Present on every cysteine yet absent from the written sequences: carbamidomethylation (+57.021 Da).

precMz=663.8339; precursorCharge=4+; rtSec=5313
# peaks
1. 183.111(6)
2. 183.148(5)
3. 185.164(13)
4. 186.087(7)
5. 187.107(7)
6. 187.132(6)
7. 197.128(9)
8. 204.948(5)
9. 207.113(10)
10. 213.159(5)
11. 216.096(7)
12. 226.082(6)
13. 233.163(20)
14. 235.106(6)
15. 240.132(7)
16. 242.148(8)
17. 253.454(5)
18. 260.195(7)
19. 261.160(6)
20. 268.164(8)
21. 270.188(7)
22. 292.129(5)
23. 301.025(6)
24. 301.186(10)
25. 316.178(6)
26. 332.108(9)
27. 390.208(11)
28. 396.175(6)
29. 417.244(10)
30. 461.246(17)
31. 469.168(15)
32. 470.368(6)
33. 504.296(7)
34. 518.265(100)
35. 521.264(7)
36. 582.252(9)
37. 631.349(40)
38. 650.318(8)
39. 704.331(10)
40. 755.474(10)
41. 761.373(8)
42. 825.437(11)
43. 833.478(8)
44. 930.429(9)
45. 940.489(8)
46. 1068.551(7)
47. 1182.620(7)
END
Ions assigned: y(3) = 390.208 | y(4) = 461.246 | y(5) = 518.265 | y(6) = 631.349 | y(6)++ = 316.178 | b(9)++ = 521.264 | b(2)-H2O = 226.082 | b(4)-H2O = 469.168 | b(5)-H2O = 582.252 | a(2) = 216.096 | internal-AN = 186.087 | internal-FS-CO = 207.113 | internal-FS = 235.106 | internal-LGA = 242.148 | internal-SFG = 292.129
Top candidate: ENQDLKEALEDKFSFGGILGANTR - low
Precursor neutral mass: 2651.306 Da

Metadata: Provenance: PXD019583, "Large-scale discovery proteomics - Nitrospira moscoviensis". The biological source of the sample is Nitrospira moscoviensis. Conditions of this sample: run type: fraction series; strain: M-1; genome: NZ_CP011801.1; material: cells; medium: NOB mineral salts medium with nitrite; setting: membrane bioreactor, steady state; extract: soluble protein fraction, high pH reversed-phase fractionated; fraction: high pH fraction 6. Enzyme: trypsin. Spectrometer: Q Exactive.